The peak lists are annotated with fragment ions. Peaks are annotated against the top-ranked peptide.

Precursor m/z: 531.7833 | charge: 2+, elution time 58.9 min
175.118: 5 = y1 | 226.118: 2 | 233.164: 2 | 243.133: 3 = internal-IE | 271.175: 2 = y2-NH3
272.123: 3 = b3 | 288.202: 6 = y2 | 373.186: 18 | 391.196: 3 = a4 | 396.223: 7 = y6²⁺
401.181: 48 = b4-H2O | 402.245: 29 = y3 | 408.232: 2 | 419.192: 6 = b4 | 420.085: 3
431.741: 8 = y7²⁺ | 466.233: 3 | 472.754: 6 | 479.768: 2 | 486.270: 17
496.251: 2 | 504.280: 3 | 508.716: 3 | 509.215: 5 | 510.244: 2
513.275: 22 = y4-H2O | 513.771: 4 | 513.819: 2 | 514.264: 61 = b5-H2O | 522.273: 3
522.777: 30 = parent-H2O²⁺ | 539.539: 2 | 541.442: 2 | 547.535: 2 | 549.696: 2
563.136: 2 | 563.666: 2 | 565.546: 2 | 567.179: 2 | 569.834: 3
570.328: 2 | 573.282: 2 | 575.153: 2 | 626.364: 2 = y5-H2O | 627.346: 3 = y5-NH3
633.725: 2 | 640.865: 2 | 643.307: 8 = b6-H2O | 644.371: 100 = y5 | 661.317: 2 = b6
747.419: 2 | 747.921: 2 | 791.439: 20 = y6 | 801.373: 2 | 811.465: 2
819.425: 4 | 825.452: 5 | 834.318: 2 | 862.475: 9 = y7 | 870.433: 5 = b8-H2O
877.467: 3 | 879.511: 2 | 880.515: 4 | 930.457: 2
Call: EAAFIENLR
Certainty: 0.99
Modified residues: none; Molecular formula: C47H75N13O15; Calculated monoisotopic mass: 1061.5506 Da; Cleavages seen: 6 of 8; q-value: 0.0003; Source protein: Unconventional myosin-Ic (MYO1C, O00159); Organism: Homo sapiens; Residues whose order the peaks leave open: E1-A2, I5-E6

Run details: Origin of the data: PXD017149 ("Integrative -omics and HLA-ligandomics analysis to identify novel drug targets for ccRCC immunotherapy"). Organism(s): Homo sapiens. Recorded for this sample: material: tumor tissue; clinical group: clear cell renal cell carcinoma; extract: HLA class I peptides (W6/32 immunoprecipitation). Data were acquired on peptides that had not been treated with a protease. The spectra come from LTQ Orbitrap, and fragmentation was by CID.